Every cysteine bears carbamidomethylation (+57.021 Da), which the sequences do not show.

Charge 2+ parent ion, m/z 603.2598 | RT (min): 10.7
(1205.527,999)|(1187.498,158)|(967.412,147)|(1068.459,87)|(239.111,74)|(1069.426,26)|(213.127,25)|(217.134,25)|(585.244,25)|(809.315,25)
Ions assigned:
967.412,y8
1068.459,y9
239.111,b2
Best candidate: HTSALCNSCR [possible, 60%]
Neutral mass: 1204.505 Da

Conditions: Proteins were digested with trypsin.